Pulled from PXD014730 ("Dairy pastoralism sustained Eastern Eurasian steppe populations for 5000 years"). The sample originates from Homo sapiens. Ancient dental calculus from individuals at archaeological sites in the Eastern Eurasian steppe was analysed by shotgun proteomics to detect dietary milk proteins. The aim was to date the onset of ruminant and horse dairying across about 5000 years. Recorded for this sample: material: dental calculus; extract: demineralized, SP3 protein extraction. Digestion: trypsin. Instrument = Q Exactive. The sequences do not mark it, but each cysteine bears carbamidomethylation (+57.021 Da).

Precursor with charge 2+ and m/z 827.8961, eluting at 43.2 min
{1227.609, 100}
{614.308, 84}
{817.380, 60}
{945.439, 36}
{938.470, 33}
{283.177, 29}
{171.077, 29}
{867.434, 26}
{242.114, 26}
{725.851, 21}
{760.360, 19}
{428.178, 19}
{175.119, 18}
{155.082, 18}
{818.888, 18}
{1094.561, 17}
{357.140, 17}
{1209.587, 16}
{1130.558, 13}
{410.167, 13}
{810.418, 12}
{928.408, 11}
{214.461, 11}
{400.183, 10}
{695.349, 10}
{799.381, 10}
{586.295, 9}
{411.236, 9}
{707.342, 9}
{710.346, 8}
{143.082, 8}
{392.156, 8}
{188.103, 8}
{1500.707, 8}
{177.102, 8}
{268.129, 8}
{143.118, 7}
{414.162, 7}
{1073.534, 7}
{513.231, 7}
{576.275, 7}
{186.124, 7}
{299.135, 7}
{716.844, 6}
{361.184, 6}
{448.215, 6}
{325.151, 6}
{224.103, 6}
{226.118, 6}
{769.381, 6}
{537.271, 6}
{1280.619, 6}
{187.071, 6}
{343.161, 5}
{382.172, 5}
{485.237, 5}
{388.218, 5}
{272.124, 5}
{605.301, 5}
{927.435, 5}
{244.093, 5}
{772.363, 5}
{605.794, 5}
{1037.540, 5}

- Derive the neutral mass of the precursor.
  The value is 1653.778 Da, the product of (m/z − 1.00728) and 2.

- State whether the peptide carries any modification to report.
  None.

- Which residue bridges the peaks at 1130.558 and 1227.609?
  Gap of 97.051 observed, consistent with residue mass 97.053 for proline (P).

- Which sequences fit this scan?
  #1 GPSGEPGKQGPSGASGER [99%]

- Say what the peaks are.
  {"y1": 175.12, "y3": 361.18, "y4": 448.22, "y6": 576.28, "y8": 760.36, "y9": 817.38, "y10": 945.44, "y11": 1073.53, "y11++": 537.27, "y12": 1130.56, "y13": 1227.61, "y13++": 614.31, "y15++": 707.34, "y16": 1500.71, "y17++": 799.38, "b2": 155.08, "b3": 242.11, "b4": 299.14, "b5": 428.18, "b8": 710.35, "y10-H2O": 927.44, "y10-NH3": 928.41, "y13-H2O": 1209.59, "y13-H2O++": 605.30, "y13-NH3++": 605.79, "b3-H2O": 224.10, "b5-H2O": 410.17, "a5": 400.18, "p-H2O++": 818.89, "int GK": 186.12, "int GE": 187.07, "int PGK": 283.18, "int PGKQ": 411.24}

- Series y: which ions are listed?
  y1, y3, y4, y6, y8, y9, y10, y11, y12, y13, y15, y16 and y17.

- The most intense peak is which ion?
  It is y13 at m/z 1227.609: the last 13 residues (PGKQGPSGASGER), charge 1+.

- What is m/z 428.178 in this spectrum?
  m/z 428.178 represents b5, namely the first 5 residues (GPSGE), charge 1+.

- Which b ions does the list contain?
  b2, b3, b4, b5 and b8.